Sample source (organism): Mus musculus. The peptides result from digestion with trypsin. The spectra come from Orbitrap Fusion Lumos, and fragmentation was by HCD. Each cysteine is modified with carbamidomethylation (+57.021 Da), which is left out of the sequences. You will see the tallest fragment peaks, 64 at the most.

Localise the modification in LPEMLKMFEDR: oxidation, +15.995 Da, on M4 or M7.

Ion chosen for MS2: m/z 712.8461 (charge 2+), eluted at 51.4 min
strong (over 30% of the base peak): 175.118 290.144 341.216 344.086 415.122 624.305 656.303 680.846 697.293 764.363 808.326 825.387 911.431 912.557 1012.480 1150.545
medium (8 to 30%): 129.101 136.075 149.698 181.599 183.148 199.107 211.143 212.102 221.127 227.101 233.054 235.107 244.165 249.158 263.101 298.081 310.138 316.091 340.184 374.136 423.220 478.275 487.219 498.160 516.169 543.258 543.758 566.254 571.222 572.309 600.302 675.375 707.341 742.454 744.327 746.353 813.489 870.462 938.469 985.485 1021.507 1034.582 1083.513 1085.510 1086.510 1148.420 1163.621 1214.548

On the basis of b4 at 487.219, y5 at 697.293 and y6 at 825.387, the site that fits is M4, not M7. M4 bears the modification, and the peptide is LPEM(ox)LKMFEDR.

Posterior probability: 99%
Ion assignments:
y1	175.12
a2	183.15
b2	211.14
y2	290.14
b3	340.18
int PEM(ox)	374.14
b4-CH4SO	423.22
b4	487.22
y8++	543.26
y8++ isotope	543.76
y4	566.25
a5	572.31
b5	600.30
y10-CH4SO++	624.31
y10++	656.30
prec-CH4SO++	680.85
y5	697.29
int PEM(ox)LKM	746.35
y6	825.39
y7	938.47
y8-CH4SO	1021.51
y8	1085.51
y9-CH4SO	1150.55
y9	1214.55